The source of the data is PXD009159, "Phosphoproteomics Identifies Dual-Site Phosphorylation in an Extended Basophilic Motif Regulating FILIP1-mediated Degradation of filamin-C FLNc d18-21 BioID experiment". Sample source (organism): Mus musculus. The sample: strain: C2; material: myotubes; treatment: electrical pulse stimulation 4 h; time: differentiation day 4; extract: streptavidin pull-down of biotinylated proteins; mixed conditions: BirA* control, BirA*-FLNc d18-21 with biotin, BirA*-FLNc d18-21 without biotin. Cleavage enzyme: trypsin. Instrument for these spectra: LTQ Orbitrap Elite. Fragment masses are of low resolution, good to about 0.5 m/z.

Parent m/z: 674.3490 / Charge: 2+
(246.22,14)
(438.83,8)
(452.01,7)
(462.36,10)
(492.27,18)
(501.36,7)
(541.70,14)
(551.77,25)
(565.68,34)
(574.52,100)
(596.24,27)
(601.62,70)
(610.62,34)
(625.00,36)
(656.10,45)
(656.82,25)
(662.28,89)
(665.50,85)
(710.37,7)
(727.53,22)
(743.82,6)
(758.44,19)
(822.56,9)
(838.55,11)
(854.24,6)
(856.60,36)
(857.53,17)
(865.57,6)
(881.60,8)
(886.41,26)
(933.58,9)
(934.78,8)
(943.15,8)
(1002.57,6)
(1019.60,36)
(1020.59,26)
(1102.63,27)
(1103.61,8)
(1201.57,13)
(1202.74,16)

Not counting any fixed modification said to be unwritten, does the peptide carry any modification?
The answer is no.

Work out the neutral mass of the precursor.
1346.683 Da [(m/z − 1.00728) × 2].

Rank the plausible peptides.
1. AEKYEHKSEVK 0.99

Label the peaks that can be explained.
246.22: y2, 462.36: y4, 727.53: y6, 856.60: y7, 1019.60: y8, 574.52: y9++, 492.27: b4, 758.44: b6, 886.41: b7, 1102.63: b9, 551.77: b9++, 1201.57: b10, 601.62: b10++, 710.37: y6-NH3, 838.55: y7-H2O, 1002.57: y8-NH3, 501.36: y8-H2O++, 665.50: parent-H2O++, 857.53: y7 isotope, 1020.59: y8 isotope, 1103.61: b9 isotope

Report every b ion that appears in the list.
b4, b6, b7, b9 and b10.

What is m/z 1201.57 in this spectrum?
The peak at m/z 1201.57 is b10: the first 10 residues (AEKYEHKSEV), charge 1+.

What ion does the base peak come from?
The peak at m/z 574.52 is the ion y9++, which here means the last 9 residues (KYEHKSEVK), charge 2+.

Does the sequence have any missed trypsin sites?
The chain stayed uncut after K3 and K7, which makes 2.